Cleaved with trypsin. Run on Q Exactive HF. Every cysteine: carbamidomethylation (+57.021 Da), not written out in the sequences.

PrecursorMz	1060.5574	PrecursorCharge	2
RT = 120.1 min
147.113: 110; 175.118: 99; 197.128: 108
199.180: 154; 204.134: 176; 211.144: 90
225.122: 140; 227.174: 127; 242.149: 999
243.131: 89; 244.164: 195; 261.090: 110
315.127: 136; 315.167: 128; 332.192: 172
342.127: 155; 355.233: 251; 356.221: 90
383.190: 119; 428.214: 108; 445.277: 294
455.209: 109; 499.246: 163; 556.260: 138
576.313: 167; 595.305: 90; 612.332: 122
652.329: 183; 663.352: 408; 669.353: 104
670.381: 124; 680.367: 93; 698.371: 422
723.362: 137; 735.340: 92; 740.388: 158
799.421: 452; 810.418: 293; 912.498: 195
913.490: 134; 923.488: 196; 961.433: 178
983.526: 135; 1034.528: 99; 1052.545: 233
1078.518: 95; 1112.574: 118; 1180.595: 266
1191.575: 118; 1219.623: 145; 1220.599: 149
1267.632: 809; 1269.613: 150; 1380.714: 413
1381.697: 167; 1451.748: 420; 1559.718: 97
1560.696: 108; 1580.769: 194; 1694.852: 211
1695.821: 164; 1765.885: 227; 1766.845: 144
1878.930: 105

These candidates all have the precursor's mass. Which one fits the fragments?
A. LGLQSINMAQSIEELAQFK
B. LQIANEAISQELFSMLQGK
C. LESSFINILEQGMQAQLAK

It is B, LQIANEAISQELFSMLQGK. Per candidate, the matched b and y ions number 1 for A, 21 for B and 2 for C.

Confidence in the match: firm, 99%
Assignments:
147.11: y1
204.13: y2
332.19: y3
445.28: y4
576.31: y5
663.35: y6
810.42: y7
923.49: y8
1052.55: y9
1180.60: y10
1267.63: y11
1380.71: y12
1451.75: y13
1580.77: y14
1694.85: y15
1765.89: y16
1878.93: y17
242.15: b2
355.23: b3
669.35: b6
740.39: b7
315.17: y3-NH3
1034.53: y9-H2O
225.12: b2-NH3
652.33: b6-NH3
723.36: b7-NH3
243.13: internal EL
315.13: internal ANE
428.21: internal IANE